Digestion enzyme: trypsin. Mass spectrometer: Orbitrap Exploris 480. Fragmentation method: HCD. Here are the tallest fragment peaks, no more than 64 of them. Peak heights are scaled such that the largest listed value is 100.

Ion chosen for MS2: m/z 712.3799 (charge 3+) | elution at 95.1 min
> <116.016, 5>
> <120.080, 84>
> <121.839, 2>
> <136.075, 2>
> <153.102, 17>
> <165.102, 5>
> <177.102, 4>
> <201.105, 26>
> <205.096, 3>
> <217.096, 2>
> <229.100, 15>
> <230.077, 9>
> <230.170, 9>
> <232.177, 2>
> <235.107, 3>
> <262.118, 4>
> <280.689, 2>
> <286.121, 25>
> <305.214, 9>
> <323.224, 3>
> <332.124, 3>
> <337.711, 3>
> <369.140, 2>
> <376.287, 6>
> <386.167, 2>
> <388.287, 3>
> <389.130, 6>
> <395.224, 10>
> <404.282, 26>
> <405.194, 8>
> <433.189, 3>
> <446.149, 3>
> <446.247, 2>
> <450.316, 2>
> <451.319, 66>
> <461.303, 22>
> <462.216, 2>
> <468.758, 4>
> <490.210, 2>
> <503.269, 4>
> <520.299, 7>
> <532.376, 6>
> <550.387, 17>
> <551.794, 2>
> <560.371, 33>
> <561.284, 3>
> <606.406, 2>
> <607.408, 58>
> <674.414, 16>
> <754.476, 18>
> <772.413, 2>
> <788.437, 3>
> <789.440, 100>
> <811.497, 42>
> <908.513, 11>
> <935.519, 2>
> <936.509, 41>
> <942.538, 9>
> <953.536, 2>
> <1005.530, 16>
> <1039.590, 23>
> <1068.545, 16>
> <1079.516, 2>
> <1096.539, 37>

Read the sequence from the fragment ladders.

Precursor m/z 712.3799 at 3+ works out to 2134.118 Da neutral mass.

In the y series, reading runs from the C-terminus and begins at water plus a proton (19.018):
y1 451.319: +432.301 = K(+304.21)
y2 550.387: +99.068 = V
y3 607.408: +57.021 = G
y4 754.476: +147.068 = F
y5 811.497: +57.021 = G
y6 942.538: +131.041 = M
y7 1039.590: +97.052 = P
Remaining mass between the last y ion and MH+: 1095.54 = an unresolved gap

In the b series, reading runs from the N-terminus and begins at a proton (1.007):
b1 404.282: +403.275 = V with the terminal +304.21
b2 461.303: +57.021 = G
b3 560.371: +99.068 = V
b4 674.414: +114.043 = N
b5 789.440: +115.026 = D
b6 936.509: +147.069 = F
b7 1096.539: +160.030 = C(+57.02)

matched_peptide = (+304.21)-VGVNDFC(+57.02)PMGFGVK(+304.21); calculated_mass = 2134.120 Da.

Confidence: confident
What each peak is: 451.319: y1 +K(+304.21), 550.387: y2 +V, 607.408: y3 +G, 754.476: y4 +F, 811.497: y5 +G, 942.538: y6 +M, 1039.590: y7 +P, 520.299: y7^2+, 404.282: b1 +(+304.21)-V, 461.303: b2 +G, 560.371: b3 +V, 674.414: b4 +N, 789.440: b5 +D, 936.509: b6 +F, 1096.539: b7 +C(+57.02), 772.413: b5-17, 1079.516: b7-17, 376.287: a1, 532.376: a3, 908.513: a6, 1068.545: a7, 177.102: int GF-28, 201.105: int PM-28, 205.096: int GF, 229.100: int PM, 230.077: int ND, 262.118: int GFG, 286.121: int PMG, 386.167: int GVND, 389.130: int C(+57.02)PM, 433.189: int PMGF, 446.149: int C(+57.02)PMG, 490.210: int PMGFG, 120.080: imm(F), 305.214: cleaved tag